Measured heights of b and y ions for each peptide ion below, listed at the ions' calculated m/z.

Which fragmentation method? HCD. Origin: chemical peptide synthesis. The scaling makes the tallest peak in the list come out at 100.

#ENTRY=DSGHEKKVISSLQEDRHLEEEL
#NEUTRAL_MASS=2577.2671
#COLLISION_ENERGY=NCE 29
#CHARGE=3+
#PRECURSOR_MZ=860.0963
# m/z;Height (%);label
132.102;64;y1
397.147;48;b4
526.189;78;b5
541.285;30;b10 2+
641.344;33;b12 2+
649.305;30;y10 2+
705.373;46;b13 2+
749.363;34;y12 2+
769.894;53;b14 2+
792.879;34;y13 2+
827.408;36;b15 2+
881.448;44;b8
905.458;45;b16 2+
973.988;100;b17 2+
1030.530;75;b18 2+
1091.571;70;y18 2+
1095.051;68;b19 2+
1159.572;80;b20 2+
1169.543;62;y9
1297.602;84;y10
END

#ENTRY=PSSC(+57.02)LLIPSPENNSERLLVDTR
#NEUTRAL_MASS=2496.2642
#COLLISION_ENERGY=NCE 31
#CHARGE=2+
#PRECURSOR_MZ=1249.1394
# m/z;Height (%);label
175.119;6;y1
276.167;100;y2
391.194;2;y3
545.239;5;b5
658.323;11;b6
716.430;3;y6
771.407;12;b7
863.940;9;y15 2+
872.531;2;y7
920.482;4;y16 2+
1157.097;3;y20 2+
1200.613;4;y21 2+
1316.692;4;y11
1726.872;8;y15
END

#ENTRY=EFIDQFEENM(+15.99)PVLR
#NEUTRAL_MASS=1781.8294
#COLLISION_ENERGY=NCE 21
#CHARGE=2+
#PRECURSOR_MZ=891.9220
# m/z;Height (%);label
175.119;35;y1
277.118;41;b2
288.203;27;y2
387.271;2;y3
390.202;15;b3
484.324;100;y4
505.229;13;b4
575.782;2;y9 2+
631.360;20;y5
633.288;24;b5
639.811;9;y10 2+
697.324;12;y11 2+
745.403;31;y6
753.867;33;y12 2+
780.356;24;b6
827.401;3;y13 2+
874.445;55;y7
909.399;14;b7
1003.488;74;y8
1038.442;7;b8
1150.556;68;y9
1152.484;6;b9
1278.615;21;y10
1299.520;28;b10
1393.642;45;y11
1495.641;6;b12
1506.726;5;y12
1608.725;9;b13
END

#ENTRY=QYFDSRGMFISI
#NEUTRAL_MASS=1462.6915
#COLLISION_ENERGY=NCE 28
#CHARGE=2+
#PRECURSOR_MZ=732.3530
# m/z;Height (%);label
132.102;28;y1
219.134;100;y2
292.129;37;b2
910.482;46;y8
985.420;27;b8
1025.508;28;y9
1132.488;62;b9
1172.577;87;y10
1245.572;61;b10
END

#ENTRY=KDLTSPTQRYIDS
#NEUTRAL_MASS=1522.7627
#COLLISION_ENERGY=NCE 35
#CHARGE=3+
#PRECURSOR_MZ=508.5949
# m/z;Height (%);label
106.050;100;y1
221.077;76;y2
244.129;29;b2
321.676;1;b6 2+
327.166;6;y5 2+
334.161;2;y3
357.213;21;b3
372.200;5;b7 2+
458.261;15;b4
490.246;10;y8 2+
514.280;41;b9 2+
545.293;63;b5
595.812;34;b10 2+
642.346;3;b6
652.354;13;b11 2+
653.325;18;y5
709.867;30;b12 2+
743.393;3;b7
781.384;36;y6
882.432;16;y7
979.484;5;y8
1027.553;1;b9
1190.616;2;b10
END

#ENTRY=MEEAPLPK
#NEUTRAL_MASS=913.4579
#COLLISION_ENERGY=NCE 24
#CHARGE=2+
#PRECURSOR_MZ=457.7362
# m/z;Height (%);label
147.113;3;y1
227.655;1;y4 2+
244.166;36;y2
261.090;59;b2
357.250;2;y3
390.133;9;b3
392.216;1;y7 2+
454.302;22;y4
461.170;6;b4
525.340;22;y5
558.223;2;b5
654.382;100;y6
671.307;3;b6
783.425;74;y7
END

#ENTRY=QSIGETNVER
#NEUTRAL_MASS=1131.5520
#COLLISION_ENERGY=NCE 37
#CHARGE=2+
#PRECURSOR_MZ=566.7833
# m/z;Height (%);label
175.119;22;y1
216.098;13;b2
304.162;8;y2
329.182;3;b3
386.203;2;b4
403.230;6;y3
515.246;1;b5
517.273;13;y4
618.321;45;y5
730.337;1;b7
747.363;16;y6
804.385;100;y7
917.469;38;y8
958.448;1;b9
1004.501;16;y9
END

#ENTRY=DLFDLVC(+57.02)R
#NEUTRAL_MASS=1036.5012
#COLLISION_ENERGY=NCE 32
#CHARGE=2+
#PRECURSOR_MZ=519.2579
# m/z;Height (%);label
175.119;12;y1
229.118;49;b2
274.155;2;y4 2+
335.150;19;y2
376.187;9;b3
405.202;5;y6 2+
434.218;43;y3
491.214;7;b4
547.302;63;y4
604.298;1;b5
662.329;95;y5
809.397;100;y6
END

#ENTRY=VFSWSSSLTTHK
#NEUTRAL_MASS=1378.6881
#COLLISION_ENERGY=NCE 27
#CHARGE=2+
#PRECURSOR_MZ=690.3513
# m/z;Height (%);label
147.113;6;y1
247.144;44;b2
284.172;8;y2
334.176;22;b3
385.219;7;y3
430.727;2;y8 2+
486.267;12;y4
523.767;10;y9 2+
567.283;47;y10 2+
599.351;6;y5
640.817;34;y11 2+
686.383;14;y6
773.415;30;y7
860.447;77;y8
894.436;1;b8
1046.526;31;y9
1133.559;100;y10
1233.590;2;b11
1280.627;7;y11
END

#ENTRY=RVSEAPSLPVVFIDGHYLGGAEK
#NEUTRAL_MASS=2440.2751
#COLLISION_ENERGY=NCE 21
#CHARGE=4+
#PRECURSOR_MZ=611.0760
# m/z;Height (%);label
147.113;1;y1
272.148;1;b5 2+
276.155;1;y2
320.674;2;b6 2+
364.190;5;b7 2+
404.214;1;y4
420.732;5;b8 2+
461.235;1;y5
466.235;2;y9 2+
469.259;5;b9 2+
472.251;3;b4
518.793;2;b10 2+
523.749;1;y10 2+
534.616;100;y15 3+
543.289;17;b5
568.327;2;b11 2+
572.310;4;y16 3+
580.291;4;y11 2+
633.672;12;y18 3+
641.861;1;b12 2+
653.825;9;y12 2+
657.351;1;y19 3+
700.365;1;y20 3+
703.359;17;y13 2+
727.373;20;b7
729.376;2;y21 3+
737.383;1;y7
752.893;6;y14 2+
801.420;88;y15 2+
840.457;35;b8
857.962;2;y16 2+
901.478;2;y17 2+
931.463;1;y9
950.004;2;y18 2+
1036.579;1;b10
1046.490;1;y10
1159.574;1;y11
1306.643;1;y12
END

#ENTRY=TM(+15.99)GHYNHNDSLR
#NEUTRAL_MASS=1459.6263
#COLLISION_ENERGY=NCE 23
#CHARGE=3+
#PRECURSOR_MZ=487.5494
# m/z;Height (%);label
175.119;2;y1
249.090;15;b2
306.112;2;b3
371.186;7;y6 2+
375.235;6;y3
428.207;5;y7 2+
429.172;15;b7 2+
443.171;3;b4
486.193;16;b8 2+
490.262;14;y4
509.739;12;y8 2+
543.707;6;b9 2+
578.268;10;y9 2+
604.305;22;y5
606.779;100;y10 2+
680.297;10;y11 2+
720.277;4;b6
741.364;3;y6
855.407;3;y7
1018.470;2;y8
END

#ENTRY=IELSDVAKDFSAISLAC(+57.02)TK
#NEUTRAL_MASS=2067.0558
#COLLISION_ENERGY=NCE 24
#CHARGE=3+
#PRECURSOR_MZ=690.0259
# m/z;Height (%);label
147.113;4;y1
243.134;66;b2
248.160;2;y2
340.176;5;y6 2+
356.218;10;b3
396.718;11;y7 2+
408.191;12;y3
432.236;2;y8 2+
443.250;3;b4
479.228;31;y4
486.256;3;b9 2+
558.277;3;b5
592.312;29;y5
603.306;10;b11 2+
638.825;10;b12 2+
657.345;7;b6
670.848;4;y12 2+
679.344;100;y6
695.367;8;b13 2+
706.366;11;y13 2+
728.383;5;b7
738.883;7;b14 2+
755.900;9;y14 2+
792.428;33;y7
813.414;13;y15 2+
856.930;59;y16 2+
863.466;16;y8
913.472;95;y17 2+
950.498;12;y9
971.504;4;b9
977.993;25;y18 2+
1205.605;4;b11
1212.593;2;y11
1276.642;21;b12
1389.726;4;b13
END

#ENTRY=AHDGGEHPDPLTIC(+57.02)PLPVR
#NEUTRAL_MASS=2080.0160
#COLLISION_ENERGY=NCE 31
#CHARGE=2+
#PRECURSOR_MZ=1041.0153
# m/z;Height (%);label
175.119;12;y1
209.103;13;b2
324.130;11;b3
371.240;9;y3
381.152;10;b4
438.173;7;b5
567.216;33;b6
581.377;8;y5
614.273;2;b12 2+
704.275;62;b7
741.408;14;y6
757.911;5;y13 2+
801.327;2;b8
854.492;6;y7
879.454;22;y16 2+
916.354;40;b9
936.967;17;y17 2+
955.539;9;y8
1005.497;6;y18 2+
1126.491;3;b11
1165.676;100;y10
1280.703;6;y11
1340.623;3;b13
1377.756;78;y12
1514.815;10;y13
1700.879;3;y15
1710.790;4;b16
1757.900;3;y16
END